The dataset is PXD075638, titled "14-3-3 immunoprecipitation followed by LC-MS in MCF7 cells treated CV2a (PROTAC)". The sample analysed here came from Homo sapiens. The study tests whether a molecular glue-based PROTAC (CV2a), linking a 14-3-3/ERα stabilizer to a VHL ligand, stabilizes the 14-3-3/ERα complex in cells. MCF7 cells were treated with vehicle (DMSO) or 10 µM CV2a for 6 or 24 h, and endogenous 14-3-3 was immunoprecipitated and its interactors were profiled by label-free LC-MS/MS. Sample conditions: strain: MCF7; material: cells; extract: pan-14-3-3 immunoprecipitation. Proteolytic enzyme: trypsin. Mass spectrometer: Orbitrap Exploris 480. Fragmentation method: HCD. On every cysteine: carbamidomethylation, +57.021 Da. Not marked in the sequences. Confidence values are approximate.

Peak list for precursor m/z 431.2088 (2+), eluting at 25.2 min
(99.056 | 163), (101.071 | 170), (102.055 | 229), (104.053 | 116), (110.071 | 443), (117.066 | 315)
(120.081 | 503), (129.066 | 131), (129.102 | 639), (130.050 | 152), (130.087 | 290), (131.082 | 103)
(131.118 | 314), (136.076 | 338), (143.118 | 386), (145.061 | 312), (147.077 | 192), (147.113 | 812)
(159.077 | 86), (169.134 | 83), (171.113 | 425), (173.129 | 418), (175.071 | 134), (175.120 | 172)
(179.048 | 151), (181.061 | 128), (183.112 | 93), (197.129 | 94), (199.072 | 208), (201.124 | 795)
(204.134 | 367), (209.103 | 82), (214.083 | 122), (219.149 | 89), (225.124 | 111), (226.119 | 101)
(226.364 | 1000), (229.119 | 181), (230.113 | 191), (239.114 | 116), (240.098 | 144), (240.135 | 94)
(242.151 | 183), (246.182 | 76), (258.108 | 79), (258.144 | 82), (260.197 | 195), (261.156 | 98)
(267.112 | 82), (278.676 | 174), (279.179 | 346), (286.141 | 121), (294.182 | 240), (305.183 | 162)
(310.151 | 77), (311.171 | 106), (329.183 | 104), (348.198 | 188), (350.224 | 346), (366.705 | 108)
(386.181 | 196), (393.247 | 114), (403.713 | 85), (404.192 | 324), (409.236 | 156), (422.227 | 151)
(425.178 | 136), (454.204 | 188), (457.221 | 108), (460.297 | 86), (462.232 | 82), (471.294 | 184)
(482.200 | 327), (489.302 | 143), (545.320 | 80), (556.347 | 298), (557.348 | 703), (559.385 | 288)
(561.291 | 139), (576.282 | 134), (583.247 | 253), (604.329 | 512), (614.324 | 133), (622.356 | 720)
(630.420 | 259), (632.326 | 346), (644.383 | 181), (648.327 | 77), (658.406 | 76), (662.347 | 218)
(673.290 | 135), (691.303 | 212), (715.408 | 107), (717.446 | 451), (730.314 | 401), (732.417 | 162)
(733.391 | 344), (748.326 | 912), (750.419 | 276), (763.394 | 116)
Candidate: not identified
Neutral mass: 860.403 Da